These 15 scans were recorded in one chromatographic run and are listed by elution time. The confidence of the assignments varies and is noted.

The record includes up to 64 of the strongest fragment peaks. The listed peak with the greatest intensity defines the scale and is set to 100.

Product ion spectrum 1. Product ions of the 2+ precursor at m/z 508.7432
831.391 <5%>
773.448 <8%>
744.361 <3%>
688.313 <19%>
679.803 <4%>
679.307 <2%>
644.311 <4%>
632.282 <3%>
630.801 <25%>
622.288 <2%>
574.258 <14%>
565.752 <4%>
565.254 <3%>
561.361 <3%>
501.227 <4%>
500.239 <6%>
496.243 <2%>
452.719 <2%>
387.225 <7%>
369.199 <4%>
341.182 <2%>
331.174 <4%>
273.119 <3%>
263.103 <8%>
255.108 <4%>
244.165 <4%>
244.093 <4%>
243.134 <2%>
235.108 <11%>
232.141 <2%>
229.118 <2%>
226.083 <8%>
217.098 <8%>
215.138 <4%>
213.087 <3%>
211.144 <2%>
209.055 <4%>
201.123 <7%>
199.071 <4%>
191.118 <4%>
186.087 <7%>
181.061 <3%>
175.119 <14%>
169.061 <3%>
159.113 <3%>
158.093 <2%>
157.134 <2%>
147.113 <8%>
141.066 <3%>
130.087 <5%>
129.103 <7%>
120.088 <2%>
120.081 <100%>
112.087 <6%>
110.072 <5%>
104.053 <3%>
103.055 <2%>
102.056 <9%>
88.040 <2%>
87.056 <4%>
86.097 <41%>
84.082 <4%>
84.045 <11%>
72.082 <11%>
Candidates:
1. ANSLMMHGR: 0.80
2. anything else: 0.20
Measured neutral mass: 1015.472 Da
Fragment assignments: 86.097 [imm. L/I], 175.119 [y1+], 186.087 [b2+], 112.087 [imm. R-NH3], 500.239 [y4+], 110.072 [imm. H], 831.391 [y7+], 87.056 [imm. N], 369.199 [y3+], 255.108 [b3-H2O+], 169.061 [b2-NH3+], 744.361 [y6+], 273.119 [b3+], 104.053 [imm. M], 232.141 [y2+], 158.093 [a2+]

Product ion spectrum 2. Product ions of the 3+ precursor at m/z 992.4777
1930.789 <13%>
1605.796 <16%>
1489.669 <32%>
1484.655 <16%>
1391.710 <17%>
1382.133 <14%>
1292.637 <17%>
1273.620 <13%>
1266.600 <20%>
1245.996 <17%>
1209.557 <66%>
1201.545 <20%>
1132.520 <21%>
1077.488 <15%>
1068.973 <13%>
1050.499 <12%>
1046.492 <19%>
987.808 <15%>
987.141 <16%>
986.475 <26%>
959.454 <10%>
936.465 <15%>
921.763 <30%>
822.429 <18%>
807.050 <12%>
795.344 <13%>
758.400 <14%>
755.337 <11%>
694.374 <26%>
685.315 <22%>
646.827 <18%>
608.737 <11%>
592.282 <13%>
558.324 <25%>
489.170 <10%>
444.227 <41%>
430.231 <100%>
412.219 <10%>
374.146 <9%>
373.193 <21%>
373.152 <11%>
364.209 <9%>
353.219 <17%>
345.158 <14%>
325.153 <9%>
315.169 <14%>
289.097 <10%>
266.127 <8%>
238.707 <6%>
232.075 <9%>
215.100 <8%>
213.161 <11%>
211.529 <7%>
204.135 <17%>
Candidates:
1. VIC[+57.0215]AIHQNGGLEVVDEGHC[+57.0215]QAEKPEGK selected as M+1: 0.99
Mods: carbamidomethylation on C3 and carbamidomethylation on C19
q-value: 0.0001
Measured neutral mass: 2974.411 Da (M+1 peak)
Fragment assignments: 430.231 [y4+], 1209.557 [y22++], 444.227 [b4+], 986.475 [precursor-NH3+++], 694.374 [b6+], 558.324 [y5+], 685.315 [y12++], 1132.520 [y21-NH3++], 373.193 [b3+], 1046.492 [y9+], 822.429 [b7+], 646.827 [b12++], 1292.637 [b12+], 1391.710 [b13+], 204.135 [y2+], 1605.796 [b15+], 1484.655 [y13+], 936.465 [b8+], 345.158 [int IC[+57.0215]A], 315.169 [y3-H2O+], 758.400 [y7+], 592.282 [y10++], 1050.499 [b10+], 213.161 [b2+], 412.219 [y4-H2O+], 289.097 [int C[+57.0215]Q], 232.075 [int C[+57.0215]A]

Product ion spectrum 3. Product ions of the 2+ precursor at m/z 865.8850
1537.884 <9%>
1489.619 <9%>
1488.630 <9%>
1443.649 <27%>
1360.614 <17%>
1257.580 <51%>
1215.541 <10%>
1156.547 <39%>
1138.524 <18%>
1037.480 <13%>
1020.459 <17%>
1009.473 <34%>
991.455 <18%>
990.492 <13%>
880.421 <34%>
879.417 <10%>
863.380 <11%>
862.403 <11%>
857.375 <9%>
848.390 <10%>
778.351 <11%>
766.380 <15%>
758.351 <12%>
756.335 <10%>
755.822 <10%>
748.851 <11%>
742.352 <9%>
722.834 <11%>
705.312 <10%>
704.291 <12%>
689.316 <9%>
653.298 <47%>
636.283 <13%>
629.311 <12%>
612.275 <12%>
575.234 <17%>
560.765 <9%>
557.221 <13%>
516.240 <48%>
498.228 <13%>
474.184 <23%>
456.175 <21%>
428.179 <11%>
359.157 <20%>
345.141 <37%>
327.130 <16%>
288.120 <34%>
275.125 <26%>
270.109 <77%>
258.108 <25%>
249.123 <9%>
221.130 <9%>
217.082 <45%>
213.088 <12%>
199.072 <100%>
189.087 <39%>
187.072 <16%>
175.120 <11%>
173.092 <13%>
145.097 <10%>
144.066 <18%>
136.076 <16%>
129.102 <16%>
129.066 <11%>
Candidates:
1. DTAGETFENIHHSATT: 0.99
Mods: none
Precursor error: +0.6 ppm
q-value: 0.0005
Measured neutral mass: 1729.755 Da
Fragment assignments: 199.072 [b2-H2O+], 270.109 [b3-H2O+], 1257.580 [y11+], 516.240 [y5+], 653.298 [y6+], 217.082 [b2+], 189.087 [a2+], 1156.547 [y10+], 345.141 [b4+], 1009.473 [y9+], 880.421 [y8+], 288.120 [b3+], 1443.649 [y13+], 275.125 [int HH], 258.108 [int AGE], 474.184 [b5+], 456.175 [b5-H2O+], 359.157 [int TAGE], 991.455 [y9-H2O+], 1138.524 [y10-H2O+], 575.234 [b6+], 187.072 [int GE], 327.130 [b4-H2O+], 766.380 [y7+], 557.221 [b6-H2O+], 498.228 [y5-H2O+], 173.092 [int TA], 704.291 [b7-H2O+], 862.403 [y8-H2O+], 129.066 [int AG], 748.851 [y14-H2O++], 1215.541 [b11+], 755.822 [b14++], 145.097 [int TA-CO], 857.375 [precursor-NH3++], 221.130 [int TF-CO], 249.123 [int TF]

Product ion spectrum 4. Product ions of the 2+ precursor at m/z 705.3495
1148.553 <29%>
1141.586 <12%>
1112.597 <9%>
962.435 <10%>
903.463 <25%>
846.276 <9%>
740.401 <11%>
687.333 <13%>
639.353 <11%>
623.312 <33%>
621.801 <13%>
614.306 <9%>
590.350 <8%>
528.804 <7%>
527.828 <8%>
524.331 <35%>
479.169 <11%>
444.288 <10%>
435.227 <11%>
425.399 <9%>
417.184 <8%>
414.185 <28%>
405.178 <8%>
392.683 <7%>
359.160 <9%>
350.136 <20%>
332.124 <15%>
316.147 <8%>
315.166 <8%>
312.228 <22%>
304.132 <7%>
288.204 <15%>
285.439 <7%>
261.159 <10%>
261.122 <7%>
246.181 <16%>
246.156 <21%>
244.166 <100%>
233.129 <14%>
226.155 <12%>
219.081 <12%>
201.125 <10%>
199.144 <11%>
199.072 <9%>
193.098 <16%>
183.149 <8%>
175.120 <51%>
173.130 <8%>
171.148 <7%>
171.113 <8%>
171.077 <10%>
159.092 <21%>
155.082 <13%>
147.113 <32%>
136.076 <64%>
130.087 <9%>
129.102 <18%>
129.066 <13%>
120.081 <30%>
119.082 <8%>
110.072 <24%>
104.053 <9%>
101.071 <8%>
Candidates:
1. YPGSTYTDHVIR selected as M+1: 0.99
Mods: none
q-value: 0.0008
Measured neutral mass: 1408.684 Da (M+1 peak)
Fragment assignments: 136.076 [imm. Y], 175.120 [y1+], 524.331 [y4+], 623.312 [y11++], 1148.553 [y10+], 903.463 [y7+], 110.072 [imm. H], 288.204 [y2+], 233.129 [a2+], 639.353 [y5+], 740.401 [y6+], 614.306 [y11-H2O++], 405.178 [b4+], 261.122 [b2+]

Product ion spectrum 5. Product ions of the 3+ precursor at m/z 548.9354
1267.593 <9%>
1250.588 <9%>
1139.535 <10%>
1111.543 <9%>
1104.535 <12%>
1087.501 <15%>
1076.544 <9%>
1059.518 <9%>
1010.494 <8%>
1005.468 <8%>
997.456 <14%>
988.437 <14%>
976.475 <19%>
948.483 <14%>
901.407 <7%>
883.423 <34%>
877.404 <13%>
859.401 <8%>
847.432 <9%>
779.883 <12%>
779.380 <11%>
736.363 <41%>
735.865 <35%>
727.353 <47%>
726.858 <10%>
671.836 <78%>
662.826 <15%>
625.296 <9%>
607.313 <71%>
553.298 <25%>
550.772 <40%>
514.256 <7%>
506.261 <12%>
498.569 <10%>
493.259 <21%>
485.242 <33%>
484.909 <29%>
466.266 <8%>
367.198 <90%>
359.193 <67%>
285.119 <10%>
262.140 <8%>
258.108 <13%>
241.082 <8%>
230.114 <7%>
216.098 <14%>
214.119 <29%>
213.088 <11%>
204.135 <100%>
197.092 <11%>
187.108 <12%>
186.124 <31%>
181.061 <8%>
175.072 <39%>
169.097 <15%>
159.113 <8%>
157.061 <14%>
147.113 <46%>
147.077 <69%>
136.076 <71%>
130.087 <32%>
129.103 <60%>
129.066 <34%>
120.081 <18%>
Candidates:
1. SSQEIDRFESVYGK: 0.99
Mods: none
Precursor error: +3.2 ppm
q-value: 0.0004
Measured neutral mass: 1643.784 Da
Fragment assignments: 204.135 [y2+], 367.198 [y3+], 671.836 [y11++], 136.076 [imm. Y], 607.313 [y10++], 147.077 [a2+], 129.103 [y1-H2O+], 727.353 [y12-NH3++], 147.113 [y1+], 736.363 [y12++ isotope], 550.772 [y9++], 175.072 [b2+], 735.865 [y12++], 130.087 [y1-NH3+], 186.124 [y2-H2O+], 553.298 [y5+], 493.259 [y8++], 120.081 [imm. F], 662.826 [y11-H2O++], 157.061 [b2-H2O+], 216.098 [int SQ], 258.108 [int QE], 187.108 [y2-NH3+], 779.883 [y13++ isotope], 779.380 [y13++], 726.858 [y12-H2O++], 285.119 [b3-H2O+], 466.266 [y4+], 230.114 [int QE-CO]

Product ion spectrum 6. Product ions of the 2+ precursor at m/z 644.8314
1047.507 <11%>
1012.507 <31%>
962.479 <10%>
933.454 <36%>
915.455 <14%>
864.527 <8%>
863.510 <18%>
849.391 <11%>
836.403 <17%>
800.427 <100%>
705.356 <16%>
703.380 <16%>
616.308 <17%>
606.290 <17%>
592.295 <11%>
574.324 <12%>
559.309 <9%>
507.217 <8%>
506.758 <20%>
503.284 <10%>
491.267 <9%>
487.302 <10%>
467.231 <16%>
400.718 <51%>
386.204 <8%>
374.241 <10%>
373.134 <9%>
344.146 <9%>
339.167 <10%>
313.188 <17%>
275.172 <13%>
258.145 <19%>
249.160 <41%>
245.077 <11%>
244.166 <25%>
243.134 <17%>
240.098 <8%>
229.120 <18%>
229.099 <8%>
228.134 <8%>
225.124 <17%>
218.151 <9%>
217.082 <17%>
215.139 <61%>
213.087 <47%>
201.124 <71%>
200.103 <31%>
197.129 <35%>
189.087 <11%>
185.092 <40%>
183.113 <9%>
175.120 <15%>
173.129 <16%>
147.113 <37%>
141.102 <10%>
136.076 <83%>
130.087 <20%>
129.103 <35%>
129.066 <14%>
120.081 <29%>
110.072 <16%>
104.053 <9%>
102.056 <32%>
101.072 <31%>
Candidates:
1. DLDEQLAEVQK selected as M+1: 0.95
Mods: none
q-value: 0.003
Measured neutral mass: 1287.648 Da (M+1 peak)
Fragment assignments: 201.124 [a2+], 147.113 [y1+], 129.103 [y1-H2O+], 102.056 [imm. E], 101.072 [imm. Q], 130.087 [y1-NH3+], 258.145 [y2-NH3+], 229.120 [b2+], 275.172 [y2+], 574.324 [y5+], 503.284 [y4+], 374.241 [y3+], 344.146 [b3+]
Probably mixed in: YLPDPSEVVNR [z=2] - 175.120 [y1+], 487.302 [y4+], 703.380 [y6+], 800.427 [y7+], 915.455 [y8+], 1012.507 [y9+]

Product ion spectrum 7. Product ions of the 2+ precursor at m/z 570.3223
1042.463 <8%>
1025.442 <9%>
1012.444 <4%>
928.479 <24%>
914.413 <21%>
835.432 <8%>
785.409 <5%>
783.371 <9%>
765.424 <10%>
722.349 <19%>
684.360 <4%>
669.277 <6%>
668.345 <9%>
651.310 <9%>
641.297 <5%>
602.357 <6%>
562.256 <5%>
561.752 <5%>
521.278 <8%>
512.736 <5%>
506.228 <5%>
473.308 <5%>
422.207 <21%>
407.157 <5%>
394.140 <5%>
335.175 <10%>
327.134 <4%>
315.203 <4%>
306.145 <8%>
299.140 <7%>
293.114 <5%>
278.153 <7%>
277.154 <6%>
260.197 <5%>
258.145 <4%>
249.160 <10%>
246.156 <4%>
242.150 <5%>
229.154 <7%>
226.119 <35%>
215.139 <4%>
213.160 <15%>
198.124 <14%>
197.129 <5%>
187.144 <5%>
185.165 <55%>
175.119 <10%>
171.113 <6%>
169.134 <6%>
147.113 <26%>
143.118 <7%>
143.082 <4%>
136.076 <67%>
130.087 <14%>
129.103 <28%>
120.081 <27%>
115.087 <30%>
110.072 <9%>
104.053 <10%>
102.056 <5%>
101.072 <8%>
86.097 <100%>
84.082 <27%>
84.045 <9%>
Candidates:
1. VAALTHQMIR: 0.60
2. anything else: 0.40
Measured neutral mass: 1138.630 Da
Fragment assignments: 86.097 [imm. L/I], 104.053 [imm. M], 175.119 [y1+], 84.045 [imm. Q-NH3], 110.072 [imm. H], 101.072 [imm. Q], 143.118 [a2+], 171.113 [b2+], 242.150 [b3+], 785.409 [y6+], 684.360 [y5+]

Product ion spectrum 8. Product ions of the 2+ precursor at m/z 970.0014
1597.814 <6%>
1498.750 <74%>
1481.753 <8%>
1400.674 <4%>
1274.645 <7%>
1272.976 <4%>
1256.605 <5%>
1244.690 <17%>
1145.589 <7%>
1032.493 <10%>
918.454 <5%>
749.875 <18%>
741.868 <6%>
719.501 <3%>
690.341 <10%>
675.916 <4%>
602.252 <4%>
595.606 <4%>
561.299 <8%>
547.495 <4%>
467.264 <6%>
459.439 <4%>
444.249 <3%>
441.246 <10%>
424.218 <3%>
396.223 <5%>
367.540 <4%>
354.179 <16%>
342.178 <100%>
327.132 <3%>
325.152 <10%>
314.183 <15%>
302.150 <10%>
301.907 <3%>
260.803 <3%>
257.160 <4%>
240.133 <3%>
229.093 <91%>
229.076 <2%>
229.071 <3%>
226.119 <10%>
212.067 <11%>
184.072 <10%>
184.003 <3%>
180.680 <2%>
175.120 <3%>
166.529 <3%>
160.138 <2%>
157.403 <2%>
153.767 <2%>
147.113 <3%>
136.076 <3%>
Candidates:
1. NNIVPQQLNEVENTAQK: 0.99
Mods: none
Precursor error: +3.9 ppm
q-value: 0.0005
Measured neutral mass: 1937.988 Da
Fragment assignments: 342.178 [b3+], 229.093 [b2+], 1498.750 [y13+], 749.875 [y13++], 354.179 [int PQQ], 314.183 [a3+], 212.067 [b2-NH3+], 1032.493 [y9+], 226.119 [int PQ], 325.152 [b3-NH3+], 690.341 [y6+], 441.246 [b4+], 561.299 [y5+], 1145.589 [y10+], 1597.814 [y14+], 467.264 [int PQQL], 918.454 [y8+], 1256.605 [y11-NH3+], 257.160 [y2-H2O+], 424.218 [b4-NH3+], 147.113 [y1+]

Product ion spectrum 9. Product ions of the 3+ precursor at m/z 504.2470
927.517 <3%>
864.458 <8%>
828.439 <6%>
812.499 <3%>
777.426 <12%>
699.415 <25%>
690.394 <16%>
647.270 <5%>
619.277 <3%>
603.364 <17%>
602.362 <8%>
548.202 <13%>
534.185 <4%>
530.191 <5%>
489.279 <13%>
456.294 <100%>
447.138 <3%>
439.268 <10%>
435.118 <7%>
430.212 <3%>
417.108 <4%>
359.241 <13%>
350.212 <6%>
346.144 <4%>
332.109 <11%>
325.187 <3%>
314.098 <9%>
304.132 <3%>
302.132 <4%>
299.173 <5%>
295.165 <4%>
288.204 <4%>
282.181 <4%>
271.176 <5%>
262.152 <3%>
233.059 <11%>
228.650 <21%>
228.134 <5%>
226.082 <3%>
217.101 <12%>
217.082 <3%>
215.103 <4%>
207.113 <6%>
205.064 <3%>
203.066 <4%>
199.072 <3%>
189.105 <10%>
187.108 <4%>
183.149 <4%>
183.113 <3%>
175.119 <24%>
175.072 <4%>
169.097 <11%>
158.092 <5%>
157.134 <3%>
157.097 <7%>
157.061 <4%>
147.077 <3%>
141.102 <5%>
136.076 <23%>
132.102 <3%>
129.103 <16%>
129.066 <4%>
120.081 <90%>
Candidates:
1. LCESDVSSSFPALR: 0.99
Mods: none
Precursor error: +3.9 ppm
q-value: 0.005
Measured neutral mass: 1509.719 Da
Fragment assignments: 456.294 [y4+], 120.081 [imm. F], 175.119 [y1+], 228.650 [y4++], 603.364 [y5+], 690.394 [y6+], 359.241 [y3+], 548.202 [b5+], 217.101 [b2+], 777.426 [y7+], 169.097 [int PA], 233.059 [int CE], 332.109 [int ESD], 439.268 [y4-NH3+], 189.105 [a2+], 314.098 [int ESD-H2O], 864.458 [y8+], 435.118 [int CESD], 530.191 [b5-H2O+], 141.102 [int PA-CO], 271.176 [y2-NH3+], 647.270 [b6+], 158.092 [y1-NH3+], 288.204 [y2+], 203.066 [int SD], 175.072 [int SS], 187.108 [int VS], 282.181 [int PAL], 346.144 [b3+], 215.103 [int DV], 157.061 [int SS-H2O], 199.072 [int ES-H2O], 217.082 [int ES], 147.077 [int SS-CO], 205.064 [int CE-CO], 619.277 [a6+]

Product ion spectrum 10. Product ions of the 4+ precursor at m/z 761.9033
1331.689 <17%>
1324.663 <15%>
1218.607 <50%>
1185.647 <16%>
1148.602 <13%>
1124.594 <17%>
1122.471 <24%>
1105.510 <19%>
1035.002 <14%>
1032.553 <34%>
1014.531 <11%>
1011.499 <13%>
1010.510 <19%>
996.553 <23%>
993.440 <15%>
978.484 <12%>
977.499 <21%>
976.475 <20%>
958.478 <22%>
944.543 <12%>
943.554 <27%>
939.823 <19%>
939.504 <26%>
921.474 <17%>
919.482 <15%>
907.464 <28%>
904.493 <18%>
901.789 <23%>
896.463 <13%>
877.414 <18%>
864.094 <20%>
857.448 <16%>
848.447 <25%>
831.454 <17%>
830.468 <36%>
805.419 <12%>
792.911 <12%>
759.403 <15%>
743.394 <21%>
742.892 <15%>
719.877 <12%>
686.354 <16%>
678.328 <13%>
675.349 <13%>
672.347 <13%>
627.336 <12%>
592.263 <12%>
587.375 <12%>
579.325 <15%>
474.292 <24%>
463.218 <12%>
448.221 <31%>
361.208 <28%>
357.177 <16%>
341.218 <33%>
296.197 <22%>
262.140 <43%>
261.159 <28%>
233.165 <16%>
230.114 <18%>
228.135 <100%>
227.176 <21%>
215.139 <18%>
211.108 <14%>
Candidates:
1. INILVNNHGINPAFGHILEVSDQVWDK selected as M+2: 0.55
2. INILVNNHGIN[+0.9840]PAFGHILEVSDQVWDK selected as M+1: 0.35
3. anything else: 0.10
The extra dalton could be deamidation or an isotope peak.
Measured neutral mass: 3043.584 Da (M+2 peak)
Fragment assignments, assuming the first: 228.135 [b2+], 1218.607 [y10+], 262.140 [y2+], 341.218 [b3+], 448.221 [y3+], 976.475 [y8+], 1105.510 [y9+], 904.493 [b17-NH3++], 877.414 [y7+], 1331.689 [y11+], 1185.647 [b11-NH3+], 211.108 [b2-NH3+], 675.349 [y5+]

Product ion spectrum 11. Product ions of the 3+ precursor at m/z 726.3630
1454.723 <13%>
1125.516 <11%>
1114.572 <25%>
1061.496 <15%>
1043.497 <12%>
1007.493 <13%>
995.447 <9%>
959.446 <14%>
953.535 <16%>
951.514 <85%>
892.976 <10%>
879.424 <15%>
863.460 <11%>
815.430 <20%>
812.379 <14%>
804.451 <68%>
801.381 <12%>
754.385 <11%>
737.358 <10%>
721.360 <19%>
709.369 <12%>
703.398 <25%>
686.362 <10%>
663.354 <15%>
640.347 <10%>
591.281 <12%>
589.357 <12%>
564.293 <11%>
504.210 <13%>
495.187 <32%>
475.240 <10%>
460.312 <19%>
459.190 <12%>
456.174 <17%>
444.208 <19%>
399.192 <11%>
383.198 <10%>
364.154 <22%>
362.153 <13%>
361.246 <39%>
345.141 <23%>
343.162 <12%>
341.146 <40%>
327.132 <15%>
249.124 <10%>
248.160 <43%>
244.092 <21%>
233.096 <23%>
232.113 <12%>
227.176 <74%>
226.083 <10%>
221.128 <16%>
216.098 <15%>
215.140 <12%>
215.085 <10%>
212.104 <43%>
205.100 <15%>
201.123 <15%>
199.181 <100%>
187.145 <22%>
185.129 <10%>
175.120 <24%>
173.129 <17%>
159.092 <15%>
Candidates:
1. IIMTFDPNEYFTNEVITK selected as M+2: 0.99
Mods: none
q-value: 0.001
Measured neutral mass: 2176.067 Da (M+2 peak)
Fragment assignments: 199.181 [a2+], 951.514 [y8+], 227.176 [b2+], 804.451 [y7+], 248.160 [y2+], 212.104 [int PN], 341.146 [int PNE], 361.246 [y3+], 495.187 [int MTFD], 703.398 [y6+], 1114.572 [y9+], 345.141 [int TNE], 233.096 [int MT], 187.145 [int IT-CO], 364.154 [int TFD], 244.092 [int NE], 460.312 [y4+], 444.208 [int TNEV], 721.360 [b6+], 456.174 [int DPNE], 221.128 [int TF-CO], 327.132 [int DPN], 1061.496 [b9+], 205.100 [int MT-CO], 216.098 [int TN], 504.210 [int PNEY], 1454.723 [y12+], 589.357 [y5+], 215.140 [int IT], 1043.497 [b9-H2O+], 343.162 [int NEV], 249.124 [int TF], 226.083 [int NE-H2O], 215.085 [int MT-H2O]

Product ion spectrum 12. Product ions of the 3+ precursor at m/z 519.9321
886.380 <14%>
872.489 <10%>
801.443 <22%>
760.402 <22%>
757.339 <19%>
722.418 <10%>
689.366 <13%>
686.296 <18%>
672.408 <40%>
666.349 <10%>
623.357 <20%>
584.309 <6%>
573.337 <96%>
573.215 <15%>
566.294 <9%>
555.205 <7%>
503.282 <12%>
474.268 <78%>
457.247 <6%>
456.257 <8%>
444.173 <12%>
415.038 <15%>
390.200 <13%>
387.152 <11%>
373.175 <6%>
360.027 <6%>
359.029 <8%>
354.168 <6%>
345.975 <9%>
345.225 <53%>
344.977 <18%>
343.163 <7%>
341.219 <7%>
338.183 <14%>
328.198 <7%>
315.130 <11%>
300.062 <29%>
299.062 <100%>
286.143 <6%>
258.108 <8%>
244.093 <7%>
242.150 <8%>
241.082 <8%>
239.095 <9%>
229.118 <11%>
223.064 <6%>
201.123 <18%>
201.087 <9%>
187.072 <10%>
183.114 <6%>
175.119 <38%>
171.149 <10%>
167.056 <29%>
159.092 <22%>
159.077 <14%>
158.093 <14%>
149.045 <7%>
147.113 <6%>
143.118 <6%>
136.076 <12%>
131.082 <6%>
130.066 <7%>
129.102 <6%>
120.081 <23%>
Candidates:
1. N[+0.9840]AQEELAEVVEGLR: 0.98
Mods: deamidation on N1
Precursor error: +4.0 ppm
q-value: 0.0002
Measured neutral mass: 1556.774 Da
Fragment assignments: 573.337 [y5+], 474.268 [y4+], 345.225 [y3+], 672.408 [y6+], 175.119 [y1+], 801.443 [y7+], 757.339 [b7+], 686.296 [b6+], 201.123 [int EV-CO], 573.215 [b5+], 159.077 [a2+], 886.380 [b8+], 158.093 [y1-NH3+], 444.173 [b4+], 229.118 [int EV], 387.152 [int QEE], 315.130 [b3+], 187.072 [b2+], 872.489 [y8+], 201.087 [int AE], 258.108 [int QE], 456.257 [y4-H2O+], 328.198 [y3-NH3+], 555.205 [b5-H2O+], 286.143 [int VEG]

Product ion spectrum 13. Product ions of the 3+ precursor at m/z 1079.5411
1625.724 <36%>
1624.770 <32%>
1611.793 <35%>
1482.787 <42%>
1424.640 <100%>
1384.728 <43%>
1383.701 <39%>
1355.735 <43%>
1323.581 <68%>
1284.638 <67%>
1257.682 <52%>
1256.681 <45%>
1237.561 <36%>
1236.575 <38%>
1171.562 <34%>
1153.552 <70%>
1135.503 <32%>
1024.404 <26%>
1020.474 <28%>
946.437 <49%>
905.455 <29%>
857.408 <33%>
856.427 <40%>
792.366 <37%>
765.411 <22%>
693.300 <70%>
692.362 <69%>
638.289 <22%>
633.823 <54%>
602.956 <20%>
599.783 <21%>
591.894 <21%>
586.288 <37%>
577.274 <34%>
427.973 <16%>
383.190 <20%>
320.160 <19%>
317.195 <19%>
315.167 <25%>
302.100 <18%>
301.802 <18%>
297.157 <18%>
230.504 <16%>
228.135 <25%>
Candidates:
1. RPLEASSDVESIVVQSLTSTDDLVC[+57.0215]SEAAR selected as M+2: 0.98
Mods: carbamidomethylation on C25
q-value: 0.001
Measured neutral mass: 3235.601 Da (M+2 peak)
Fragment assignments: 1424.640 [y13+], 693.300 [y6+], 1153.552 [b11-H2O+], 692.362 [b13++], 1323.581 [y12+], 1284.638 [b12+], 633.823 [b12-H2O++], 1482.787 [b14+], 856.427 [b8+], 1383.701 [b13+], 1236.575 [y11+], 792.366 [y7+], 586.288 [b11++], 577.274 [b11-H2O++], 1171.562 [b11+], 1624.770 [y15+], 1135.503 [y10+], 905.455 [y8+], 1020.474 [y9+], 228.135 [int VQ], 315.167 [int VQS], 317.195 [y3+], 297.157 [int VQS-H2O]

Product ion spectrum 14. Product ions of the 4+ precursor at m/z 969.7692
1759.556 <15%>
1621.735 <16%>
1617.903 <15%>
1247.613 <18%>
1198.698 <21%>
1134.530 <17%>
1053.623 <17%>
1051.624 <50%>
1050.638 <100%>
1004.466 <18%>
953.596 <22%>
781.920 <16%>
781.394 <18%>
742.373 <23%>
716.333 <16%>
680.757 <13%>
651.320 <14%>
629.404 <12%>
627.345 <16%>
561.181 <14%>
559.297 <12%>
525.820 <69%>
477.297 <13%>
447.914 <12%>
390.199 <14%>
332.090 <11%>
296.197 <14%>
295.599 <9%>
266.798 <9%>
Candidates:
1. REDLIDGTFSLSNIGNIGGTYASPVVFPPQVAIGAIGK selected as M+2: 0.55
2. anything else: 0.45
Measured neutral mass: 3875.048 Da (M+2 peak)
Fragment assignments: 1050.638 [y11+], 525.820 [y11++], 742.373 [b6+], 953.596 [y10+], 781.394 [b14++], 1247.613 [b11+], 1134.530 [b10+], 716.333 [b13-NH3++], 627.345 [b5+], 296.197 [int PVV], 477.297 [y10++], 629.404 [y7+]

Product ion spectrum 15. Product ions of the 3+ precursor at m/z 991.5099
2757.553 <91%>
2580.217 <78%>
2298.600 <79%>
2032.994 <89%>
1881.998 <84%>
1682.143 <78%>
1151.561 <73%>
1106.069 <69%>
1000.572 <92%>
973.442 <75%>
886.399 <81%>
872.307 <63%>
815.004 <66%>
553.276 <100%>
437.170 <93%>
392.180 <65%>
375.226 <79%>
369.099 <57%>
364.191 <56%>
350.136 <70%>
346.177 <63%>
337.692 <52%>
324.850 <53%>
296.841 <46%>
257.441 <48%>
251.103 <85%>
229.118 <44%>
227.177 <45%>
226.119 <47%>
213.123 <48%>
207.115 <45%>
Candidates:
1. ISYADYILFEELDVYHVLDANILDK selected as M+1: 0.60
2. anything else: 0.40
Measured neutral mass: 2971.508 Da (M+1 peak)
Fragment assignments: 437.170 [int SYAD], 1000.572 [y9+], 2032.994 [y17+], 375.226 [y3+], 2580.217 [b22-NH3+], 350.136 [int YAD], 392.180 [int DYI], 346.177 [b3-H2O+], 364.191 [b3+]

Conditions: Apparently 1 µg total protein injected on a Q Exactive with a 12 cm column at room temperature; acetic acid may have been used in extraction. Digestion: trypsin. The spectra were recorded with HCD fragmentation.